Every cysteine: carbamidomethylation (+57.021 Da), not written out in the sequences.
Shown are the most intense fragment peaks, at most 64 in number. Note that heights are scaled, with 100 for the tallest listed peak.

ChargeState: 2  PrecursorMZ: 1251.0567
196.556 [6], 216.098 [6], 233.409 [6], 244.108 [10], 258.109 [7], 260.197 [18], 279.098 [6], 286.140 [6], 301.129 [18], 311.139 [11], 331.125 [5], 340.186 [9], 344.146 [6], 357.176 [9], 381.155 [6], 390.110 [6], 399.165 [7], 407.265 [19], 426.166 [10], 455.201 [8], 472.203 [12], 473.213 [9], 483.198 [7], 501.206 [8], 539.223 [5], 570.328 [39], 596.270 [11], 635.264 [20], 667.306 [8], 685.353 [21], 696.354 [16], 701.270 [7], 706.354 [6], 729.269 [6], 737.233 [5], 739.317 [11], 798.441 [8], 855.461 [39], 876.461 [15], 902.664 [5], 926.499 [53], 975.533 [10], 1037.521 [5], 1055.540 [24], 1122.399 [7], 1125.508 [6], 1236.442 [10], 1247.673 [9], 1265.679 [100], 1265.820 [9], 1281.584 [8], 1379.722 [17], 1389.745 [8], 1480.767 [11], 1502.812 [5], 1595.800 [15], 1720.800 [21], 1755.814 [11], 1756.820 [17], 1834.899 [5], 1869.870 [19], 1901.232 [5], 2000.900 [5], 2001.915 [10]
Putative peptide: GWGAEMNCDTNPLEAGLDYFIK (confident)
Modified residues: only the fixed ones | Elemental formula: C110H161N27O36S2 | Source protein: Dimethylglycine dehydrogenase, mitochondrial (DMGDH, A0A671VKX2) | Position in protein: 731-752 | Stretches of unproven order: G1-W2, A4-E5, P12-L13, I21-K22
Annotation:
196.556 [6] "unassigned", 216.098 [6] "int. TN", 233.409 [6] "unassigned", 244.108 [10] "b2", 258.109 [7] "int. GAE", 260.197 [18] "y2", 279.098 [6] "int. DY", 286.140 [6] "int. GLD", 301.129 [18] "b3", 311.139 [11] "int. YF", 331.125 [5] "int. DTN", 340.186 [9] "int. PLE", 344.146 [6] "unassigned", 357.176 [9] "int. AGLD", 381.155 [6] "unassigned", 390.110 [6] "int. NCD", 399.165 [7] "unassigned", 407.265 [19] "y3", 426.166 [10] "int. DYF", 455.201 [8] "unassigned", 472.203 [12] "unassigned", 473.213 [9] "a5", 483.198 [7] "b5-H2O", 501.206 [8] "b5", 539.223 [5] "unassigned", 570.328 [39] "y4", 596.270 [11] "unassigned", 635.264 [20] "unassigned", 667.306 [8] "unassigned", 685.353 [21] "y5", 696.354 [16] "unassigned", 701.270 [7] "unassigned", 706.354 [6] "unassigned", 729.269 [6] "b7-NH3", 737.233 [5] "unassigned", 739.317 [11] "unassigned", 798.441 [8] "y6", 855.461 [39] "y7", 876.461 [15] "unassigned", 902.664 [5] "unassigned", 926.499 [53] "y8", 975.533 [10] "unassigned", 1037.521 [5] "y9-H2O", 1055.540 [24] "y9", 1122.399 [7] "b10", 1125.508 [6] "unassigned", 1236.442 [10] "b11", 1247.673 [9] "y11-H2O", 1265.679 [100] "y11", 1265.820 [9] "unassigned", 1281.584 [8] "unassigned", 1379.722 [17] "y12", 1389.745 [8] "unassigned", 1480.767 [11] "y13", 1502.812 [5] "unassigned", 1595.800 [15] "y14", 1720.800 [21] "unassigned", 1755.814 [11] "y15", 1756.820 [17] "y15 isotope", 1834.899 [5] "unassigned", 1869.870 [19] "y16", 1901.232 [5] "unassigned", 2000.900 [5] "y17", 2001.915 [10] "y17 isotope"

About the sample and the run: Species sampled: Sparus aurata. Recorded for this sample: material: liver; trial: net handling; time: 45 days. Enzymatic digestion was performed using trypsin. Mass spectrometer used: Q Exactive.